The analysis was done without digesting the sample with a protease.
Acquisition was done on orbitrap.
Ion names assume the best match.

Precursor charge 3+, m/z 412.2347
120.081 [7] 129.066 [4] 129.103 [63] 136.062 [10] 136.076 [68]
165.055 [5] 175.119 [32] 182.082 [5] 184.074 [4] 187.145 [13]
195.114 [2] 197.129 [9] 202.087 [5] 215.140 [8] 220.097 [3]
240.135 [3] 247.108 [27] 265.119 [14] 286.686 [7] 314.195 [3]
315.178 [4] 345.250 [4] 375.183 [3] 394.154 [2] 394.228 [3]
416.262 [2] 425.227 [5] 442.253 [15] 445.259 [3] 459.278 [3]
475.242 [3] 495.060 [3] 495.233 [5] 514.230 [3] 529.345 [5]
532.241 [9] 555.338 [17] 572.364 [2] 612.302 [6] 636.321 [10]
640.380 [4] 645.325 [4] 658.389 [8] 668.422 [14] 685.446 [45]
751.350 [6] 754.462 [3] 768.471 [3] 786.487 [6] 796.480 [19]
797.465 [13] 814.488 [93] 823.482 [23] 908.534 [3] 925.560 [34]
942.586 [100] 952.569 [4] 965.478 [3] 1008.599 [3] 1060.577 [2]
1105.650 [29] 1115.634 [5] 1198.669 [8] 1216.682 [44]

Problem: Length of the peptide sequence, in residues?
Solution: It has 9 residues.

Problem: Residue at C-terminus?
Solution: R, that is, arginine.

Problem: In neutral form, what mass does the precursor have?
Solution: It is 1233.682 Da, since (m/z − 1.00728) × 3 gives that value.

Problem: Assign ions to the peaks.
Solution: y(1) 175.119, y(3) 459.278, y(4) 572.364, y(4)++ 286.686, y(5) 685.446, y(6) 814.488, y(7) 942.586, y(8) 1105.650, b(8) 1060.577, y(2)-NH3 314.195, y(3)-NH3 442.253, y(4)-NH3 555.338, y(5)-NH3 668.422, y(6)-H2O 796.480, y(6)-NH3 797.465, y(7)-NH3 925.560, b(4)-H2O 532.241, b(5)-H2O 645.325, a(2) 265.119, Y immonium 136.076

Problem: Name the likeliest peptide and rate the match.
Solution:
- EYKELLQRR, 99%

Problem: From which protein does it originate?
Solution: tRNA-splicing endonuclease subunit Sen54 (TSEN54, Q7Z6J9), residues 380 to 388.

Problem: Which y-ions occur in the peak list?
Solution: y1, y3, y4, y5, y6, y7 and y8.

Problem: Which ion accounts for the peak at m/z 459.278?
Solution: The peak at m/z 459.278 is assigned to y(3), which represents the last 3 residues (QRR), charge 1+.

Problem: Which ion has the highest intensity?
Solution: The ion y(7) gives the peak at m/z 942.586; it corresponds to the last 7 residues (KELLQRR), charge 1+.